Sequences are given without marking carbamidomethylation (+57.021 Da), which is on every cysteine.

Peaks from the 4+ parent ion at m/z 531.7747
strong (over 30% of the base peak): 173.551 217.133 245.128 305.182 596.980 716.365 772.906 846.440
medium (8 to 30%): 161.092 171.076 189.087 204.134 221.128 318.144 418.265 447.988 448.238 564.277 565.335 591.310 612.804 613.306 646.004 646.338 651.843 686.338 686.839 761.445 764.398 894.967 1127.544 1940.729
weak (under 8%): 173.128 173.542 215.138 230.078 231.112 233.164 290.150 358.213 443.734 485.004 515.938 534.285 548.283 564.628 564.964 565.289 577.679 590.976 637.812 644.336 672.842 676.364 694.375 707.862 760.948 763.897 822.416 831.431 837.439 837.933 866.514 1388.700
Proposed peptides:
1. STFPFLESLRDHEFITGK (0.99)
Calculated mass: 2123.0688 Da
Precursor mass error: +0.4 ppm
Share of listed intensity explained: 69%
Species: Mus musculus
Observed mass: 2123.070 Da
Residues the ladder does not order: S1-T2, S8-D11, G17-K18
Identified fragments: 161.09 [a2+]; 171.08 [b2-H2O+]; 189.09 [b2+]; 204.13 [y2+]; 215.14 [int. IT]; 217.13 [int. FP-CO]; 245.13 [int. FP]; 305.18 [y3+]; 318.14 [b3-H2O+]; 358.21 [int. PFL]; 418.27 [y4+]; 447.99 [y15++++]; 448.24 [y15++++ M+1]; 564.63 [y14+++]; 564.96 [y14+++ M+1]; 565.34 [y5+]; 596.98 [y15+++]; 646.00 [y16+++]; 646.34 [y16+++ M+1]; 651.84 [y11++]; 676.36 [y6-H2O+]; 694.38 [y6+]; 716.37 [y12++]; 763.90 [y13-H2O++]; 764.40 [y13-NH3++]; 772.91 [y13++]; 831.43 [y7+]; 837.44 [y14-H2O++]; 837.93 [y14-NH3++]; 846.44 [y14++]; 894.97 [y15++]

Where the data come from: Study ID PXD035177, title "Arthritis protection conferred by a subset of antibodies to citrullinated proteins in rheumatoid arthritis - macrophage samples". The sample under study is from Mus musculus. Sample conditions: material: macrophage protein extract; treatment: LPS stimulation overnight; dose: 500 ng/ml LPS; extract: immunoprecipitation with biotinylated monoclonal antibody. enzyme=trypsin. The fragmentation method was HCD, and the measurements were made on Orbitrap Fusion Lumos.